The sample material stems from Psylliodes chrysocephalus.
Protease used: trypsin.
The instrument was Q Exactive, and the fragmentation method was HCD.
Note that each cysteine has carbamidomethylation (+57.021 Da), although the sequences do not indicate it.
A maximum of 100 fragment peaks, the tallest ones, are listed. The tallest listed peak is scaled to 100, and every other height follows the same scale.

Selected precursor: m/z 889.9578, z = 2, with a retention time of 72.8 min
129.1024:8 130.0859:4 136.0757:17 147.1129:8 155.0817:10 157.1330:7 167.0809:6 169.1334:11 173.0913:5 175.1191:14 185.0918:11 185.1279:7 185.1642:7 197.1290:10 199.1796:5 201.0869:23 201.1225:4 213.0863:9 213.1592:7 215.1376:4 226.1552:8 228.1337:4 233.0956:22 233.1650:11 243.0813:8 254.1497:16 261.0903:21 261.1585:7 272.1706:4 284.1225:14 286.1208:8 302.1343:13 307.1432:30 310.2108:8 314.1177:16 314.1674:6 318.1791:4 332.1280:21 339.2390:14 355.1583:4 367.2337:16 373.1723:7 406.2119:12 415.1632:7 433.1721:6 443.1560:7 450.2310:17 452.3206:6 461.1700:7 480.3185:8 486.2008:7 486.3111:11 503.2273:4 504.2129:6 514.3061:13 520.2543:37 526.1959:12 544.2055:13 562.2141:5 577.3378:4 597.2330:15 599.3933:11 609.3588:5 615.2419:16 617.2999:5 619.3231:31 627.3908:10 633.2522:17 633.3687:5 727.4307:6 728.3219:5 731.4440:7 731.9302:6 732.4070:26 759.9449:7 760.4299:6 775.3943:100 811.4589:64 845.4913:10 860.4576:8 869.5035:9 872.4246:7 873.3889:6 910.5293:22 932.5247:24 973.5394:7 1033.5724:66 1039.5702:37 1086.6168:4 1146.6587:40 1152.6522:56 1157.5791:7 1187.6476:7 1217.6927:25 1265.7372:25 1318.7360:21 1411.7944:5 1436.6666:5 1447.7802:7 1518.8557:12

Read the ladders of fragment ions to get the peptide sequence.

Neutral mass 1777.901 Da (precursor m/z 889.9578, 2+).

y ions in order from the C-terminus, measured from water plus a proton (19.018):
y1 147.1129: +128.0951 = K
y2 307.1432: +160.0303 = C(+57.02)
y3 406.2119: +99.0687 = V
y4 520.2543: +114.0424 = N
y5 619.3231: +99.0688 = V
y6 732.4070: +113.0839 = L/I
y7 845.4913: +113.0843 = L/I
y8 932.5247: +87.0334 = S
y9 1033.5724: +101.0477 = T
y10 1146.6587: +113.0863 = L/I
y11 1217.6927: +71.0340 = A
y12 1318.7360: +101.0433 = T
y13 1447.7802: +129.0442 = E
From the final y ion to the full peptide (MH+): 331.13 = a stretch that the mass alone does not identify

b series | from N-terminus | start H+ (1.007):
b2 261.0903: +260.0830 = possibly E + M
b3 332.1280: +71.0377 = A
b4 461.1700: +129.0420 = E
b5 562.2141: +101.0441 = T
b6 633.2522: +71.0381 = A

Partial sequence: [gap 260.0830]AETALTSLLVNVCK. Leu and Ile weigh the same, so both are written L.

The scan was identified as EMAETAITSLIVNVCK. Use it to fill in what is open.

EM accounts for the 260.0830 gap (calc. 260.083).
Total: 1777.895 Da calculated, 1777.901 Da from the precursor.

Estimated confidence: almost certain
Peaks accounted for: 147.1129: y1 +K, 307.1432: y2 +C, 406.2119: y3 +V, 520.2543: y4 +N, 619.3231: y5 +V, 732.4070: y6 +I, 845.4913: y7 +L, 932.5247: y8 +S, 1033.5724: y9 +T, 1146.6587: y10 +I, 1217.6927: y11 +A, 1318.7360: y12 +T, 1447.7802: y13 +E, 261.0903: b2 +EM, 332.1280: b3 +A, 461.1700: b4 +E, 562.2141: b5 +T, 633.2522: b6 +A, 129.1024: y1-H2O, 130.0859: y1-NH3, 503.2273: y4-NH3, 243.0813: b2-H2O, 314.1177: b3-H2O, 443.1560: b4-H2O, 544.2055: b5-H2O, 615.2419: b6-H2O, 728.3219: b7-H2O, 233.0956: a2, 433.1721: a4, 284.1225: int(AET-H2O), 302.1343: int(AET), 373.1723: int(AETA)